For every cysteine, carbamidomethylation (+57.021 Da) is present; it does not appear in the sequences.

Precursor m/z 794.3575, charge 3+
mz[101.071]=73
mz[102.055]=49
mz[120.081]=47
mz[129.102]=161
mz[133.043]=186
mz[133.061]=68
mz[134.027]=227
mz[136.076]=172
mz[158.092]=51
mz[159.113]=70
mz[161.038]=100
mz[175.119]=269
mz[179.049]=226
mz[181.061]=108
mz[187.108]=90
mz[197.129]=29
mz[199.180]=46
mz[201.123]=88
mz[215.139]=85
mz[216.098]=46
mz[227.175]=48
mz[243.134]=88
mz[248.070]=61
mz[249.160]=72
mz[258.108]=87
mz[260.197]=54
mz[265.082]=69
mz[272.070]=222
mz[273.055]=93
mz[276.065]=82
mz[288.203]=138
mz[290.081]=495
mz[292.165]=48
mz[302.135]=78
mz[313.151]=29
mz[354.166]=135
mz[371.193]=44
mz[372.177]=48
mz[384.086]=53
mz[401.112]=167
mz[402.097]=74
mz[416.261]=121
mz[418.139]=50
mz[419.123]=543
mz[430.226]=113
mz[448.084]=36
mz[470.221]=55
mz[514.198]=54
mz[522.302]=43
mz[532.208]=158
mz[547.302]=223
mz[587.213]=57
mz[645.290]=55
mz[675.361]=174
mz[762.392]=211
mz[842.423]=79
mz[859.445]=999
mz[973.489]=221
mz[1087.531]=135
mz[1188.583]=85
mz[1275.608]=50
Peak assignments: 859.445 is y7, 419.123 is b3, 290.081 is b2, 175.119 is y1, 547.302 is y4, 272.070 is b2-H2O, 973.489 is y8, 762.392 is y6, 133.043 is a1, 675.361 is y5, 401.112 is b3-H2O, 532.208 is b4, 288.203 is y2, 1087.531 is y9, 354.166 is internal-Q(+0.98)EI-H2O, 416.261 is y3, 430.226 is y7++, 273.055 is b2-NH3, 187.108 is internal-SV, 201.123 is internal-LS, 243.134 is internal-EI, 215.139 is internal-EI-CO, 1188.583 is y10, 276.065 is internal-DC, 842.423 is y7-NH3, 302.135 is internal-SVD, 402.097 is b3-NH3, 101.071 is Imm-Q, 159.113 is internal-SV-CO, 248.070 is internal-CS, 645.290 is b5, 514.198 is b4-H2O, 158.092 is y1-NH3, 1275.608 is y11, 102.055 is Imm-E, 227.175 is internal-IL, 372.177 is internal-Q(+0.98)EI, 216.098 is internal-TN, 199.180 is internal-IL-CO, 313.151 is internal-PSQ
ID: CQ(+0.98)EILSVDCSTNNPSQMQLR (confidence 99%)
Modifications: deamidation on Q2 | Mass error: +2.1 ppm | Matched intensity: 77% | Backbone bonds with an ion: 15 of 19 | Source protein: Clusterin (CLU, Q29482) | Residues: 305-324 | Stretches of unproven order: C1-Q2, S6-C9

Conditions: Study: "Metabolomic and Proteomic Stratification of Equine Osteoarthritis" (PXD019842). This sample is of Equus caballus origin. Experimental condition: material: synovial fluid; extract: ProteoMiner depleted. Cleaved with trypsin. Instrument | Q Exactive.